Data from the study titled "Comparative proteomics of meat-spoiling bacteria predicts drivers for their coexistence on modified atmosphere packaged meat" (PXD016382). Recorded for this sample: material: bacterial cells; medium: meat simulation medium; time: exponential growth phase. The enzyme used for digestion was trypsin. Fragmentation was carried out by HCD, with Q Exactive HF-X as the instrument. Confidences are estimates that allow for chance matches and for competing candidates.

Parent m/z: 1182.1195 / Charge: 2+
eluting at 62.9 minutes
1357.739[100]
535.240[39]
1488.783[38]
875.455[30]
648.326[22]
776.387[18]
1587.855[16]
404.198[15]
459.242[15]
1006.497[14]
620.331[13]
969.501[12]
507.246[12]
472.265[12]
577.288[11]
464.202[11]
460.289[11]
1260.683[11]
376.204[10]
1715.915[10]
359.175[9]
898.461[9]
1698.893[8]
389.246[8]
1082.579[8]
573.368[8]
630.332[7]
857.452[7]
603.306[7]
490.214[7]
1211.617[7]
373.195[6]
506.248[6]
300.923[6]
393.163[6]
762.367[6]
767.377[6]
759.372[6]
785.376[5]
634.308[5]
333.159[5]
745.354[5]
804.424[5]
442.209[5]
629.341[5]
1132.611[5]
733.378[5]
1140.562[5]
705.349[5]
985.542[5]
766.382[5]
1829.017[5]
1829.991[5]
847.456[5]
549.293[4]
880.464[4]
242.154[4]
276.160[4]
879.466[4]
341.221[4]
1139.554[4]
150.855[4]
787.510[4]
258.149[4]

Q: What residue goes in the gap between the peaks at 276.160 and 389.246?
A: Observed difference: 113.086. Matching residue: leucine or isoleucine (L/I). Residue mass: 113.084.

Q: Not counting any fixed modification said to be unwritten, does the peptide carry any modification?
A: No modifications to list.

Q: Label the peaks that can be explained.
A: 276.160: y2+, 389.246: y3+, 573.368: y5+, 787.510: y7+, 1260.683: y12+, 1357.739: y13+, 1488.783: y14+, 1587.855: y15+, 1715.915: y16+, 1082.579: y20++, 404.198: b5+, 535.240: b6+, 648.326: b7+, 776.387: b8+, 875.455: b9+, 1006.497: b10+, 258.149: y2-H2O+, 1698.893: y16-NH3+, 857.452: b9-H2O+, 376.204: a5+, 507.246: a6+, 620.331: a7+, 847.456: a9+, 242.154: internal IQ, 333.159: internal AGGF, 341.221: internal IQV, 373.195: internal MIQ, 393.163: internal GGFM, 472.265: internal MIQV

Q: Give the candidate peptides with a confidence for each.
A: AAGGFMIQVMPGATDETLLAIEK
Confidence: 0.99

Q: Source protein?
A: 33 kDa chaperonin (hslO, A0A5F0MN35, Carnobacterium divergens), residues 172 to 194.

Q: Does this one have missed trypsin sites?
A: Zero.

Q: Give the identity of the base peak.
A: The signal at m/z 1357.739 corresponds to y13+, namely the last 13 residues (PGATDETLLAIEK), charge 1+.

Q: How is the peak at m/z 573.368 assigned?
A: m/z 573.368 represents y5+, namely the last 5 residues (LAIEK), charge 1+.